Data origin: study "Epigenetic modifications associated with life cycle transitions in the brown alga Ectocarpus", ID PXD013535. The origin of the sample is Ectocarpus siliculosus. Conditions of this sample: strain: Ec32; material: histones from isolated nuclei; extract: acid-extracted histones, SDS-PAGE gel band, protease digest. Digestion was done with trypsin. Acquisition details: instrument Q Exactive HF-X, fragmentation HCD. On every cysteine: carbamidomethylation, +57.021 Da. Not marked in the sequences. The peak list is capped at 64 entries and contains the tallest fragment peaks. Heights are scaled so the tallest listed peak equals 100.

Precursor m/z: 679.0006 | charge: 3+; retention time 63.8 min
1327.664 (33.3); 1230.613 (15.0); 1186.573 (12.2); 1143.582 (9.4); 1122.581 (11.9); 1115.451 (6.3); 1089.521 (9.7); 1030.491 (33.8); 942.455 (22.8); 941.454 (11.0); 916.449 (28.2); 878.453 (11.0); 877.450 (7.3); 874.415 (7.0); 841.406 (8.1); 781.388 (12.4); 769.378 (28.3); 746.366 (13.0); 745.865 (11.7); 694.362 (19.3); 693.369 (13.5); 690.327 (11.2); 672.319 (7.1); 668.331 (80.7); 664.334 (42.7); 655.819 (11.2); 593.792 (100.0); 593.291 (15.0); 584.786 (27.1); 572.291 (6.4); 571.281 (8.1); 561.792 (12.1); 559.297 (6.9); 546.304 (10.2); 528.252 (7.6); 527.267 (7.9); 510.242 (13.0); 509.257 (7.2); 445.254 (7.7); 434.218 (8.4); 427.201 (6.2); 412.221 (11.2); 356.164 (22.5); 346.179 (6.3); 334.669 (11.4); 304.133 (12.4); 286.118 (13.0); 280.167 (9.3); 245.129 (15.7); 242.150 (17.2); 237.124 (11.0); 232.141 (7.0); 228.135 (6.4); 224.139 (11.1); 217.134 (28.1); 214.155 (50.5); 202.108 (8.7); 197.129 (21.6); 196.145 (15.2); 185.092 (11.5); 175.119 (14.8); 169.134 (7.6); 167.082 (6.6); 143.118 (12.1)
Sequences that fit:
  QIMATYPSLNFTPHQMR | 99%
Mods: none
Chemical formula: C90H139N25O25S2
Theoretical neutral mass: 2033.9815 Da
Precursor error: -0.8 ppm
Taxon: Ectocarpus siliculosus
Order not fixed by the main ion series: Q1-I2, M3-T5, Q15-M16
Interpreted peaks:
y5	668.331
a2	214.155
y11++	664.334
y8	1030.491
y11	1327.664
y6	769.378
y7	916.449
b3-NH3	356.164
b2	242.150
y10	1230.613
y1	175.119
y12++ 13C	746.366
int(MAT)	304.133
y12++	745.865
int(PS)	185.092
y5++	334.669
y11-NH3++	655.819
int(PSLN)	412.221
b6-H2O	690.327
b2-H2O	224.139
y9	1143.582
y3	434.218
y4	571.281
b5-H2O	527.267
b5-NH3	528.252
b8-H2O	874.415
int(PS-H2O)	167.082
y9++	572.291
int(LN)	228.135
int(FTP)	346.179
b4-NH3	427.201
Apparently also in the isolation window: AVPFTM(ox)FTGGVGR [z=2] - y2 232.141, y5 445.254, y6 546.304, y7 693.369, y9 941.454